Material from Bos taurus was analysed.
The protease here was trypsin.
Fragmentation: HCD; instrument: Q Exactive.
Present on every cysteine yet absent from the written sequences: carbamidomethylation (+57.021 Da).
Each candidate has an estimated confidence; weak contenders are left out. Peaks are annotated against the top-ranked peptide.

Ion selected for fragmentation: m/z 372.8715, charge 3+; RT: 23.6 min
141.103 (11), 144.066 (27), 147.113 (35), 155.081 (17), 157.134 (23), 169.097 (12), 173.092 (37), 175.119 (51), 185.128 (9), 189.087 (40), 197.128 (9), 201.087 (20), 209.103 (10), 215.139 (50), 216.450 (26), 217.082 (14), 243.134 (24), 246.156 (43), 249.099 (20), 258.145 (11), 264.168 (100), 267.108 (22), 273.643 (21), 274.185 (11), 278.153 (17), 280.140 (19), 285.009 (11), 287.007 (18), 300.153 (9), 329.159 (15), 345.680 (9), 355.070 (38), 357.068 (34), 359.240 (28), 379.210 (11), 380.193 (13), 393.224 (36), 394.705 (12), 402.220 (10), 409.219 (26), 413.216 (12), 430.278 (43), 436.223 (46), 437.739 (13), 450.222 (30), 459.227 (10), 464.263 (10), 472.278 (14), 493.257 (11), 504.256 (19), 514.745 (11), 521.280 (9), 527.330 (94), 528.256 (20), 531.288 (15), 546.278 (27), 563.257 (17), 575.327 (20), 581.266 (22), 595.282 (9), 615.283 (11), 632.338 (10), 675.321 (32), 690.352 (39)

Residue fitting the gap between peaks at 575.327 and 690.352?
Measured gap 115.025 versus residue mass 115.027: a match to aspartate (D).

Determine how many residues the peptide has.
It contains 10 residues.

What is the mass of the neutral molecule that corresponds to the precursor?
The m/z less the proton mass (1.00728), all multiplied by 3, is 1115.593 Da.

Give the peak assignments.
215.139 (a(2)), 690.352 (y(6)), 147.113 (y(1)), 243.134 (b(2)), 575.327 (y(5)), 437.739 (y(8)²⁺), 493.257 (y(9)-H2O²⁺), 402.220 (y(7)²⁺), 345.680 (y(6)²⁺)

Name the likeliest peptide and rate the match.
LEALDANSRK
ID confidence: 0.99
Close rivals: none

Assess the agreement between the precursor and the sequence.
We calculate m/z 372.8718, so the error is -0.7 ppm.

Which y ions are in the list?
y1, y5, y6, y7 and y8.